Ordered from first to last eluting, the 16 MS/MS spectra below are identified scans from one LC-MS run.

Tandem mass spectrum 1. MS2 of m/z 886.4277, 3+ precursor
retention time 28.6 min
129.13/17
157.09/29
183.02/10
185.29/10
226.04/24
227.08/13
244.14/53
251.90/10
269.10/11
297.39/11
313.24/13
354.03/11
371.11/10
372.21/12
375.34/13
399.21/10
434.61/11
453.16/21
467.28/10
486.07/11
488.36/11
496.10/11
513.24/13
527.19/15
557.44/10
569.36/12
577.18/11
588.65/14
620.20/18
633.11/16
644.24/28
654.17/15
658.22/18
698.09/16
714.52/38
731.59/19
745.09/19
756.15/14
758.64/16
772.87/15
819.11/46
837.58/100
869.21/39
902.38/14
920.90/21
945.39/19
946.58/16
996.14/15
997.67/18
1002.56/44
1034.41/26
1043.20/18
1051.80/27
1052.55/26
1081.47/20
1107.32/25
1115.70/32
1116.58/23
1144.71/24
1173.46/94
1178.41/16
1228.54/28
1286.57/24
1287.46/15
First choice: LAQGGQVNLDMEDHRDEDYVKPK, 99%
Elemental formula: C112H177N33O40S
Calculated monoisotopic mass: 2656.2551 Da
Error: +2.3 ppm
Annotated peaks: y20++ (1173.46); y2 (244.14); y16++ (1002.56); y18++ (1115.70); a2 or b3++ (157.09); y19++ (1144.71); y10 (1286.57); y15++ (945.39); y1-H2O (129.13); y10 13C (1287.46); b7 (654.17); y6++ (375.34); b3 (313.24); y3 (372.21); b2 (185.29); a5 (399.21)

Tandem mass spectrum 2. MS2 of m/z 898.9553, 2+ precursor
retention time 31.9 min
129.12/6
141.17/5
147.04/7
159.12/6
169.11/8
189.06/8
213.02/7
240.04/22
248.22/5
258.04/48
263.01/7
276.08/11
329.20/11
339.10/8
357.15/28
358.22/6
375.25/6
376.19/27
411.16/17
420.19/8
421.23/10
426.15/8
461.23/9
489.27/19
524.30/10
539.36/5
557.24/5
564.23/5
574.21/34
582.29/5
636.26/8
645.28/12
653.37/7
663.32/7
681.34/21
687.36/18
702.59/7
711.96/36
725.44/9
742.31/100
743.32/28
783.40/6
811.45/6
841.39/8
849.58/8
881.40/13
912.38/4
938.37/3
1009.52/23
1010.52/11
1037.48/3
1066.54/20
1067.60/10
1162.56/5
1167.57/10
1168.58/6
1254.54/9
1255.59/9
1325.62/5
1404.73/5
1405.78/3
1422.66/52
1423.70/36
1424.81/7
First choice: STSVPASTGPAVPAPTDNK, 99%
Elemental formula: C76H125N21O29
Calculated monoisotopic mass: 1795.8952 Da
Error: +0.5 ppm
Annotated peaks: y7 (742.31); y15 (1422.66); b3-H2O (258.04); y15 13C (1423.70); y15++ (711.96); y5 (574.21); y7 13C (743.32); b4-H2O (357.15); y3 (376.19); y10 (1009.52); y11 (1066.54); y6 (645.28); y10 13C (1010.52); b3 (276.08); y11 13C (1067.60); y12 (1167.57); y13 (1254.54); y13 13C (1255.59); b2 (189.06); y8 (841.39); y1 (147.04); y14++ (663.32); y12 13C (1168.58); b4 (375.25); y1-H2O (129.12); a3 (248.22); y5-NH3 (557.24); y14 (1325.62); y9 (912.38); b12-H2O (1037.48); b11-H2O (938.37)

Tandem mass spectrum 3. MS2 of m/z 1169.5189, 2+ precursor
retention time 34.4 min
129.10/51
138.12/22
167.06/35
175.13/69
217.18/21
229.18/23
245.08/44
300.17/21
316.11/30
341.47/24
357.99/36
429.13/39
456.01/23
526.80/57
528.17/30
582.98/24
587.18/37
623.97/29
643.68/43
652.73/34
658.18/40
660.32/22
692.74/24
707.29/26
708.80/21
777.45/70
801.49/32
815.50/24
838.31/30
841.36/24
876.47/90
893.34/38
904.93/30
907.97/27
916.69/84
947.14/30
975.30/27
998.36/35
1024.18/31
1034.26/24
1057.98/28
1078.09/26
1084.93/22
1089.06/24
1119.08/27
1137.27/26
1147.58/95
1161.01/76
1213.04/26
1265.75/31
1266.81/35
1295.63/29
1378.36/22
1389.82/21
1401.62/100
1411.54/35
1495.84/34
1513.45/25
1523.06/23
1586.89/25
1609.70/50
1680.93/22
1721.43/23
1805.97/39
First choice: ASDEALAADTKEEETGTEWER, 90%
Elemental formula: C96H148N26O42
Calculated monoisotopic mass: 2337.0244 Da
Error: -0.5 ppm
Protein match: Clathrin light chain (cltb.S, A0A8J1MQ88)
Annotated peaks: y15++ (876.47); y6 (777.45); y1 (175.13); y13 (1609.70); b7 (658.18); b6 (587.18); y10 (1265.75); y14++ (841.36); b5-H2O (456.01); y14 (1680.93)

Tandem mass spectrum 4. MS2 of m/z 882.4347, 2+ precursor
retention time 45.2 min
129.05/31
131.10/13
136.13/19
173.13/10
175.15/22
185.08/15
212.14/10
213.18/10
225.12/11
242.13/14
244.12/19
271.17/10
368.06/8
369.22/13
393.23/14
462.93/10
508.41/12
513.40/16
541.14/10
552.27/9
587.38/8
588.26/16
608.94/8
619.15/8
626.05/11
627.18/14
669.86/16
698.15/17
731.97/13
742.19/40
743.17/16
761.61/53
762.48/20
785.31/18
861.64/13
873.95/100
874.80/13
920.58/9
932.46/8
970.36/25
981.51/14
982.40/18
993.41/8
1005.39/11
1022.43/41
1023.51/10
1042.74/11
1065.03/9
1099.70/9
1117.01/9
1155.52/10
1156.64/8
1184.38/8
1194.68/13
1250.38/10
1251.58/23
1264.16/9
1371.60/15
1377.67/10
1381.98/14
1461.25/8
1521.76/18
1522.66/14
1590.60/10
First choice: NRLENDGATALSEAFR, 99%
Elemental formula: C73H118N24O27
Calculated monoisotopic mass: 1762.8598 Da
Error: -2.8 ppm
Annotated peaks: y10 (1022.43); b6 (742.19); y12 (1251.58); y1 (175.15); b4 (513.40); b6 13C (743.17); b13 (1371.60); y3 (393.23); b5 (627.18); b2 (271.17); b11 (1155.52); y10 13C (1023.51); b11 13C (1156.64)

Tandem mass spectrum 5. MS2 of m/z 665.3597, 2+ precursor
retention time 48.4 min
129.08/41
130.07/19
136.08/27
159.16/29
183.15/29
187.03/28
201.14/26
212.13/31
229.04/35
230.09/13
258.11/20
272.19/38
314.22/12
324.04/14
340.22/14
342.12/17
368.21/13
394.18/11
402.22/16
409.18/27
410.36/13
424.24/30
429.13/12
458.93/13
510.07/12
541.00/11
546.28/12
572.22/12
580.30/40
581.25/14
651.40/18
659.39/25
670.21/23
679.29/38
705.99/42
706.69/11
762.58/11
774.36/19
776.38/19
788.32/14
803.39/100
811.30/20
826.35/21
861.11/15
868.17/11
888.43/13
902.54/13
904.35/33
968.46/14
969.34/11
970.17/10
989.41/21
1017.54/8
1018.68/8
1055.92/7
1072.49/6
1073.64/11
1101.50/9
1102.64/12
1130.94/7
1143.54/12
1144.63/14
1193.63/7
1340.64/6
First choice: SVAGGGLDTIGNLR, 90%
Elemental formula: C55H96N18O20
Calculated monoisotopic mass: 1328.7048 Da
Error: +0.0 ppm
Annotated peaks: a2 (159.16); b2 (187.03); b3 (258.11); y3 (402.22); y7 (788.32); y12 (1143.54); b6 (429.13); y5 (572.22); y11 (1072.49)

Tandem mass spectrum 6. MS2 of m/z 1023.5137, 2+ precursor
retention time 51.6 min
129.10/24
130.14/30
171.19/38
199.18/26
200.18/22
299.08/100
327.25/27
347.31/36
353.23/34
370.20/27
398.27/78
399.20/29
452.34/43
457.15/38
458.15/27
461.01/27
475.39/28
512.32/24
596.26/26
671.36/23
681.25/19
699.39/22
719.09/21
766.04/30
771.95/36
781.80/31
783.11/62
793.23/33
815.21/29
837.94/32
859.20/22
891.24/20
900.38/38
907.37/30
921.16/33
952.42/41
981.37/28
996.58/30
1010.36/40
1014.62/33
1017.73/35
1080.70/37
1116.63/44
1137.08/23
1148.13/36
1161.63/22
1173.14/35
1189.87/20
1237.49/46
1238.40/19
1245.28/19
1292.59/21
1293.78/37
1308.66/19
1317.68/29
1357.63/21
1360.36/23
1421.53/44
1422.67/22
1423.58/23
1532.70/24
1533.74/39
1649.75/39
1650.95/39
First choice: LGQVVQEMDETQNVQLSK, 90%
Elemental formula: C85H144N24O32S
Calculated monoisotopic mass: 2045.0099 Da
Error: +1.4 ppm
Protein match: Flj12750-prov protein (vps37b.L, Q8AVK6)
Annotated peaks: b3 (299.08); b4 (398.27); y12 (1421.53); b2 (171.19); y3 (347.31); prec-H2O++ (1014.62); y1-NH3 (130.14); b4 13C (399.20); y4 (475.39); a4 (370.20); y13-NH3 (1532.70); y1-H2O (129.10); y6-NH3 (671.36); y12 13C (1422.67); y10 (1161.63); y11 (1292.59)

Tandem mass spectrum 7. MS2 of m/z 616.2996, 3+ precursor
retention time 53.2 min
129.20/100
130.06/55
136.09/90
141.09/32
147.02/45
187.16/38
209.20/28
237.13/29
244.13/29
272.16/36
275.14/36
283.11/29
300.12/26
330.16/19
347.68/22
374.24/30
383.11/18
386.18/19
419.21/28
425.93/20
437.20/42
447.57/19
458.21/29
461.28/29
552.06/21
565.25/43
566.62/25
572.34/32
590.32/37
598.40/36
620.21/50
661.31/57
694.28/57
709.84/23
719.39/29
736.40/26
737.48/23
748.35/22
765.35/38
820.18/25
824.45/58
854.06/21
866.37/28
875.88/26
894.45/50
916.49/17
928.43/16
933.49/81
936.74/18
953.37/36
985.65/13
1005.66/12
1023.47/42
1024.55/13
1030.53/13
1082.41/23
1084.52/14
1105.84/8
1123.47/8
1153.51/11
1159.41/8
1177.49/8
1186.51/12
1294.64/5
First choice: HVSIQEAEEYAESVGAK, 99%
Elemental formula: C79H123N21O30
Calculated monoisotopic mass: 1845.8745 Da
Error: +1.4 ppm
Protein match: Ras-related protein Rab-21 (rab21.L, Q6PA09)
Annotated peaks: Imm-Y (136.09); y8 (824.45); b6 (694.28); y7 (661.31); b8 (894.45); b11-H2O++ (620.21); y1 (147.02); b5 (565.25); b4 (437.20); b9 (1023.47); b7 (765.35); y6 (590.32); y9 (953.37); y3 (275.14); y4 (374.24); b5++ (283.11); b2 (237.13); y5 (461.28); a2 (209.20); b4-H2O (419.21); y10 (1082.41); b6++ (347.68); b7-NH3 (748.35); b8++ (447.57); b7++ (383.11); b9 13C (1024.55); b10 (1186.51); y11 (1153.51)

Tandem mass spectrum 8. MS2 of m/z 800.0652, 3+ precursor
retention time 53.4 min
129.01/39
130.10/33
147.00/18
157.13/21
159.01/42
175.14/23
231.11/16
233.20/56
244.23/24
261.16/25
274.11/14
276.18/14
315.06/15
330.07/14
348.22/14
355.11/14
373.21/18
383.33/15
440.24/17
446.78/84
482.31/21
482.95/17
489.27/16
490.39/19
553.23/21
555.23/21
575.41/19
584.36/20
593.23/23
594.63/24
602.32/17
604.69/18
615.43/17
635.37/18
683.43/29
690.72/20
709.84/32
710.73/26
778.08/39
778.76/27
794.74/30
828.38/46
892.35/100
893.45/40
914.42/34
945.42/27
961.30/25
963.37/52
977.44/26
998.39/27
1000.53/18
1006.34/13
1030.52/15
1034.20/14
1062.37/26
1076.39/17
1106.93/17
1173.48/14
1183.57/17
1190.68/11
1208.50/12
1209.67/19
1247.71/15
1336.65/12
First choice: FLSEVSTTGTQGGAVAPM[+15.9949]TGTIEK, 99%
Elemental formula: C102H168N26O38S
Calculated monoisotopic mass: 2397.1734 Da
Error: +0.2 ppm
Annotated peaks: y8 (892.35); y8++ (446.78); a2 (233.20); y9 (963.37); y8 13C (893.45); y1-H2O (129.01); y9-H2O (945.42); y10 or b22++ (1062.37); b2 (261.16); y20++ (961.30); y9++ (482.31); y4 (490.39); y1 (147.00); b12++ (604.69); y13-H2O++ (615.43); y2 (276.18); y5++ (274.11); b3 (348.22); b3-H2O (330.07); b12 (1208.50); b14 (1336.65)

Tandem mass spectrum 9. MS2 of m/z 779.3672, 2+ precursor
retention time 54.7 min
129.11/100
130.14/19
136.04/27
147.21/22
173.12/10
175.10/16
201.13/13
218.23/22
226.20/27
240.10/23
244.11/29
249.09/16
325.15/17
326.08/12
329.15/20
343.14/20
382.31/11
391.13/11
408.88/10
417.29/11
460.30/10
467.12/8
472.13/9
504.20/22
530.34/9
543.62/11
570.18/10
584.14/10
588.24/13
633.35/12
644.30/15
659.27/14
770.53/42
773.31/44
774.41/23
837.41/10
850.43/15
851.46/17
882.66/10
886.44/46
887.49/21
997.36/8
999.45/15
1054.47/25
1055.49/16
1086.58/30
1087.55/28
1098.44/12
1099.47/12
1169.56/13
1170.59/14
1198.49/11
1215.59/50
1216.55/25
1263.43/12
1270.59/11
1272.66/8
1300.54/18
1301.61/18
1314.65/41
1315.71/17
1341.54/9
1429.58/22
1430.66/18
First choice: KEMDGFFDQLEAK, 99%
Elemental formula: C69H104N16O23S
Calculated monoisotopic mass: 1556.7181 Da
Error: +1.1 ppm
Annotated peaks: y1-H2O (129.11); prec-H2O++ (770.53); y9 (1054.47); b2-H2O (240.10); b4 (504.20); y12 (1429.58); y1 (147.21); y2 (218.23); y3-H2O (329.15); y12 13C (1430.66); y11 13C (1301.61); y11 (1300.54); y9 13C (1055.49); y7 (850.43); y2-NH3 (201.13); y10 (1169.56); y5 (588.24); b9 (1098.44); b7-H2O (837.41); y4 (460.30); y8 (997.36)

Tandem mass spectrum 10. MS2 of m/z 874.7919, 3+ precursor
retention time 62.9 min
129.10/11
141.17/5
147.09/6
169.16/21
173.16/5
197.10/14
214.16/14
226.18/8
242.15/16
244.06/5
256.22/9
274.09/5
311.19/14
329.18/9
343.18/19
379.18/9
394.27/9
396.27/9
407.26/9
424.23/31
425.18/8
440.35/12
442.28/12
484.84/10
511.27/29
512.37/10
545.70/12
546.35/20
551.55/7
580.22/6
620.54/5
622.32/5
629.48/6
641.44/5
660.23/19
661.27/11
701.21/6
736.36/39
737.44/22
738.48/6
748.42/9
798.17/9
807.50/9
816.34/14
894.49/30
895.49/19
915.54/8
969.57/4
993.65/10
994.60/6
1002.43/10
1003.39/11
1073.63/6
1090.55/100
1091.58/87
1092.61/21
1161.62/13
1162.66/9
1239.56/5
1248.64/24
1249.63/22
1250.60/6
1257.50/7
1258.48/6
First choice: QISIPTSTSADSSVSAPVSAPQPAPVK, 99%
Elemental formula: C113H188N30O41
Calculated monoisotopic mass: 2621.3548 Da
Error: -0.4 ppm
Annotated peaks: y11 (1090.55); y11 13C (1091.58); y7 (736.36); b4-H2O (424.23); y9 (894.49); y5 (511.27); y13 (1248.64); y13 13C (1249.63); y7 13C (737.44); y9 13C (895.49); y3 (343.18); b2 (242.15); a2 (214.16); y12 (1161.62); b4 (442.28); y11++ (545.70); y1-H2O (129.10); y5 13C (512.37); y10 (993.65); y12 13C (1162.66); y4-H2O (396.27); b3 (329.18); y8 (807.50); y5++ (256.22); b9 (915.54); b13-H2O (1257.50); y1 (147.09); b13-H2O++ (629.48); y10 13C (994.60); b10-NH3 (969.57)

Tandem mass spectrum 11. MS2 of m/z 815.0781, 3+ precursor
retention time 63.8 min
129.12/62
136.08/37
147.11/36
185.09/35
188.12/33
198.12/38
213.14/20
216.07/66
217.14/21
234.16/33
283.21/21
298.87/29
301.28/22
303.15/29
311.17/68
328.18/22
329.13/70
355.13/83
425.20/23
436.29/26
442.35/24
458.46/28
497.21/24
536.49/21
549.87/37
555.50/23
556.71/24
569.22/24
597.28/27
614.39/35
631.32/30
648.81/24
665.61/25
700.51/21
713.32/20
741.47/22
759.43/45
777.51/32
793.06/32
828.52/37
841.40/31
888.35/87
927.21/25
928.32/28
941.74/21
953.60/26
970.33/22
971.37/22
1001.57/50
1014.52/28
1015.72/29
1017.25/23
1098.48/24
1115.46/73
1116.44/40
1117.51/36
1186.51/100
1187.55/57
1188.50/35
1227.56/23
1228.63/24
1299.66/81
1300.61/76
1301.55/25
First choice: SELNRLQQEESQLEQSIQAGR, 99%
Elemental formula: C99H167N33O39
Calculated monoisotopic mass: 2442.2099 Da
Error: +1.1 ppm
Annotated peaks: y8 (888.35); y9 (1001.57); y7 (759.43); b9++ (549.87); b10++ (614.39); b7 (841.40); y6 (631.32); y3 (303.15); b11-H2O++ (648.81); b9 (1098.48); b10 (1227.56); y7-H2O (741.47); b6 (713.32)

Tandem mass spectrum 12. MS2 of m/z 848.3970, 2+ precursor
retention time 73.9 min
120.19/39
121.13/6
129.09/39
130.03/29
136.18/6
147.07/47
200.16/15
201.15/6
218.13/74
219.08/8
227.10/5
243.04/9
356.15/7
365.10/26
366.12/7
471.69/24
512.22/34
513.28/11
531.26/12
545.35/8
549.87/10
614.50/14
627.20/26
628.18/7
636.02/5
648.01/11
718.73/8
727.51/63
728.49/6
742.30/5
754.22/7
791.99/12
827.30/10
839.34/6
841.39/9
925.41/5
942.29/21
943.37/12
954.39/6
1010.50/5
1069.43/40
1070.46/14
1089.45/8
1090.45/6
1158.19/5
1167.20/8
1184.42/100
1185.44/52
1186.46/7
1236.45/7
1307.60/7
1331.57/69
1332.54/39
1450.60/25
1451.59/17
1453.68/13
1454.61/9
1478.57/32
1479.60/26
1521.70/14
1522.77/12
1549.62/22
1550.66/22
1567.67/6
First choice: [+42.0106]-AEPEERSLDDFFAK, 99%
Elemental formula: C75H110N18O27
Calculated monoisotopic mass: 1694.7788 Da
Error: +0.4 ppm
Annotated peaks: b10 (1184.42); y2 (218.13); b11 (1331.57); y12++ (727.51); b10 13C (1185.44); y1 (147.07); b9 (1069.43); Imm-F (120.19); y1-H2O (129.09); b11 13C (1332.54); y4 (512.22); b12 (1478.57); y3 (365.10); b12 13C (1479.60); y5 (627.20); a12 (1450.60); y8++ (471.69); b13 13C (1550.66); b13 (1549.62); y8 (942.29); y2-H2O (200.16); y10++ (614.50); b9 13C (1070.46); y12 (1453.68); y8 13C (943.37); y13++ (791.99); y4 13C (513.28); y9++ (549.87); b7 (841.39); b2 (243.04); y12 13C (1454.61); y3 13C (366.12); y5 13C (628.18); b6 (754.22); prec-H2O++ (839.34); b8 (954.39); y6 (742.30); y8-NH3 (925.41)

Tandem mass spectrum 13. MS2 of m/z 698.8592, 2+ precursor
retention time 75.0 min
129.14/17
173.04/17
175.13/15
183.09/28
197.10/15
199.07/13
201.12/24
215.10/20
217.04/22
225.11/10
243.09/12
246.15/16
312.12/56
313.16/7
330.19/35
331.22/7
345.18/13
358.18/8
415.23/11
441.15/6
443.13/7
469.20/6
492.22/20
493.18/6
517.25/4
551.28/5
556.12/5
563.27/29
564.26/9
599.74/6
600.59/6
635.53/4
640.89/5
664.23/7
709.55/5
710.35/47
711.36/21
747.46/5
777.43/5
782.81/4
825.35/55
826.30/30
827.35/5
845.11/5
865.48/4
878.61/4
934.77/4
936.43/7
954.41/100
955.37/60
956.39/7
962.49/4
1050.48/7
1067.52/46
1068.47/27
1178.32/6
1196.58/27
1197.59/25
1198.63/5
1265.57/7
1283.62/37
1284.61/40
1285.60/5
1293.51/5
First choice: ISEIEDFAFVAR, 99%
Elemental formula: C64H97N15O20
Calculated monoisotopic mass: 1395.7034 Da
Error: +0.3 ppm
Annotated peaks: y8 (954.41); y8 13C (955.37); b3-H2O (312.12); y7 (825.35); y6 (710.35); y9 (1067.52); y11 (1283.62); b3 (330.19); y7 13C (826.30); y5 (563.27); b2-H2O (183.09); y10 (1196.58); y9 13C (1068.47); y10 13C (1197.59); b2 (201.12); y6 13C (711.36); y4 (492.22); a2 (173.04); y2 (246.15); y1 (175.13); y3 (345.18); a4 (415.23); y5 13C (564.26); y8-H2O (936.43); y9-NH3 (1050.48); b4 (443.13); y11-H2O (1265.57); y4 13C (493.18)

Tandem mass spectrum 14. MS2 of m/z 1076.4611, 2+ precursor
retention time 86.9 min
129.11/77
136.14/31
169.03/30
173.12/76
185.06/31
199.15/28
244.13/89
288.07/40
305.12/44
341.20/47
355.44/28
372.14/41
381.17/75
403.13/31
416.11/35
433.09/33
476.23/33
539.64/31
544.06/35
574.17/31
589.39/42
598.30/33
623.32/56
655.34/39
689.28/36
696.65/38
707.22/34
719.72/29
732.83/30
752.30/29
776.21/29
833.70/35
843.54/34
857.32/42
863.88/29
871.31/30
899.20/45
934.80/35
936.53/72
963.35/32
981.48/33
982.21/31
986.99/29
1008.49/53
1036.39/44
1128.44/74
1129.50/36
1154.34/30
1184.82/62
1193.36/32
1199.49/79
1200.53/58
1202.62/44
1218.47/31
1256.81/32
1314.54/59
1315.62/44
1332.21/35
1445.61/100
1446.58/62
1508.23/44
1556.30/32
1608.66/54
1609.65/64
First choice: TADQQYMDAFNDELESFK, 99%
Elemental formula: C93H134N22O35S
Calculated monoisotopic mass: 2150.9103 Da
Error: -1.2 ppm
Annotated peaks: y12 (1445.61); y10 (1199.49); y1-H2O (129.11); b2 (173.12); y3 (381.17); y9 (1128.44); y13 13C (1609.65); y12 13C (1446.58); y11 (1314.54); y10 13C (1200.53); y5 (623.32); y13 (1608.66); y11 13C (1315.62); b3 (288.07); b6-H2O (689.28); y9 13C (1129.50); b4 (416.11); b5 (544.06); b6 (707.22); y8 (981.48); Imm-Y (136.14); b10-NH3 (1154.34); y6 (752.30)

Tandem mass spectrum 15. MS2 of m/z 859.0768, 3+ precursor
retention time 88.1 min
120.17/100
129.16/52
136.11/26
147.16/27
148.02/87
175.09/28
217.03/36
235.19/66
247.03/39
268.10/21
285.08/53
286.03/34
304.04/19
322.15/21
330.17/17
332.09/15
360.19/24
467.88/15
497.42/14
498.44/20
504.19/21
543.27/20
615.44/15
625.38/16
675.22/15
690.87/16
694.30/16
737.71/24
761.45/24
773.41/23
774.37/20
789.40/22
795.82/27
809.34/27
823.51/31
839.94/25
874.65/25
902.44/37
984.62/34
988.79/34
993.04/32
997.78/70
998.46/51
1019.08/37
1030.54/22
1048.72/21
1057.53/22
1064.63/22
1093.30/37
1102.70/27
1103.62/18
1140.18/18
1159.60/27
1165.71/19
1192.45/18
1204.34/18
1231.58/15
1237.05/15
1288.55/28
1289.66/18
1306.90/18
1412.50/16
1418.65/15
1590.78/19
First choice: MDITAKELQEEKETAFEFLSSE, 99%
Elemental formula: C112H175N25O42S
Calculated monoisotopic mass: 2574.2047 Da
Error: +1.5 ppm
Annotated peaks: Imm-F (120.17); y1 (148.02); b17++ (997.78); y2 (235.19); b2 (247.03); b8 (902.44); y2-H2O (217.03); b11 (1288.55); b10 or y10 (1159.60); b3 (360.19); y13++ or b13++ (773.41); b7 (789.40); b9 or y9 (1030.54); a5 (504.19); y3 (322.15); y3-H2O (304.04); b11 13C (1289.66); a3 (332.09)

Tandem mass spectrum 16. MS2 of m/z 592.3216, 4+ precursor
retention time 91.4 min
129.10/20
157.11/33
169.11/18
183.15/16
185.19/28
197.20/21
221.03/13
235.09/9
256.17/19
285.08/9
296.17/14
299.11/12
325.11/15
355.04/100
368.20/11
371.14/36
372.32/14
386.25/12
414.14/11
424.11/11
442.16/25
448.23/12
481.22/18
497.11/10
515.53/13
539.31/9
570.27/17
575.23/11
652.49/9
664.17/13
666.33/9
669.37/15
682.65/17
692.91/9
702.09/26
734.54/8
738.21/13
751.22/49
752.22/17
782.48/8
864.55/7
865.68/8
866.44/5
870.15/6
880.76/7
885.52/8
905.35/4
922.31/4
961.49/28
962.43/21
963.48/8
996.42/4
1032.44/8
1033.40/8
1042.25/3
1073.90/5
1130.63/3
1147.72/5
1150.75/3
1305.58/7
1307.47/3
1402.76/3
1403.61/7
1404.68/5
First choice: AIAVSAGVPVVPGTDAPISCLTEAK, 99%
Elemental formula: C104H176N26O34S
Calculated monoisotopic mass: 2365.2563 Da
Error: +0.4 ppm
Protein match: Pyruvate carboxylase (pc.L, A0A974D4L2)
Annotated peaks: b4 (355.04); y7 (751.22); a2 (157.11); y9 (961.49); b2 (185.19); y14++ (702.09); b5 (442.16); y9 13C (962.43); y1-H2O (129.10); b3 (256.17); y9++ (481.22); b7 (570.27); y7 13C (752.22); b8 (669.37); y6 (664.17); y4 (448.23); a5 (414.14); y14-H2O++ (692.91); b10 (865.68); y10 (1032.44); y8 (864.55); y13 (1305.58); y11-NH3 (1130.63); y14 (1402.76)

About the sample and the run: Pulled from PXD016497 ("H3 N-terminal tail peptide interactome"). Taxonomy: Xenopus laevis. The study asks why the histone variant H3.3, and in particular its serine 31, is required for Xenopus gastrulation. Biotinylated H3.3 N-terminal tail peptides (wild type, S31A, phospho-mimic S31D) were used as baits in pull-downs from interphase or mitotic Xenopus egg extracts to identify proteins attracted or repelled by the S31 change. Conditions of this sample: material: egg extract; extract: biotinylated H3.3 N-terminal tail peptide pull-down, streptavidin beads. The digesting enzyme was trypsin. Acquisition details: instrument Orbitrap Fusion, fragmentation HCD. Fragments were measured at unit resolution, so match them within 0.5 m/z.